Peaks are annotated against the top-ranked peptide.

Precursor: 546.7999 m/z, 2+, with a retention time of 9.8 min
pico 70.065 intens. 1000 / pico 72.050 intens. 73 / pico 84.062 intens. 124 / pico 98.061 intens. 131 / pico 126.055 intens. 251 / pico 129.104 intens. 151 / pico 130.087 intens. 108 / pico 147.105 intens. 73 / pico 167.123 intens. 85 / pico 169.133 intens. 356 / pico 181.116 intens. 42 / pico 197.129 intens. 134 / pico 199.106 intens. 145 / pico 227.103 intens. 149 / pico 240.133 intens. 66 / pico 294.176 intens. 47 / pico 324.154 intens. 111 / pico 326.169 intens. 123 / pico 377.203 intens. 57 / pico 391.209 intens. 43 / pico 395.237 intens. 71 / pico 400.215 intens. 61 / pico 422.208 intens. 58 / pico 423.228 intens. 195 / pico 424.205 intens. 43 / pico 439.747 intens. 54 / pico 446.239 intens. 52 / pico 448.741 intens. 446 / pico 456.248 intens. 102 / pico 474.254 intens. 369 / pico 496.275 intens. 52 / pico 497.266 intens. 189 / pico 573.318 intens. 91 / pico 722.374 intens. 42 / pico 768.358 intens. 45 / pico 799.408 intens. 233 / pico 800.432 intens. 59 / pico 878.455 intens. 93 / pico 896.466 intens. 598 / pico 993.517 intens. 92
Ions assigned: 70.065 immonium P, 129.104 y1-H2O, 130.087 y1-NH3, 169.133 a2, 197.129 b2, 199.106 internal-PT, 227.103 internal-PE, 294.176 b3, 324.154 internal-PPE, 326.169 internal-PEV, 377.203 y3, 391.209 y7-H2O++, 400.215 y7++, 423.228 internal-PPEV, 439.747 y8-H2O++, 448.741 y8++, 456.248 y4-H2O, 474.254 y4, 497.266 y9++, 573.318 y5, 799.408 y7, 878.455 y8-H2O, 896.466 y8, 993.517 y9
Sequence: VPPPEVPTEK (confidence 99%)
Modifications: none; Molecular formula: C50H81N11O16; Monoisotopic mass: 1091.5863 Da; Mass error: -0.9 ppm; From protein: Radial spoke head protein 6 homolog A isoform X1 (551802, A0A7M7LR06); Precursor neutral mass: 1091.585 Da

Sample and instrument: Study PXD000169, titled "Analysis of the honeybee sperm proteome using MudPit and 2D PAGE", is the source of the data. Sample source (organism): Apis mellifera. The sample: material: sperm; time: adult male, 2-3 weeks after emergence; method: MudPIT, strong cation exchange then C18, Agilent QTOF. Digest: trypsin.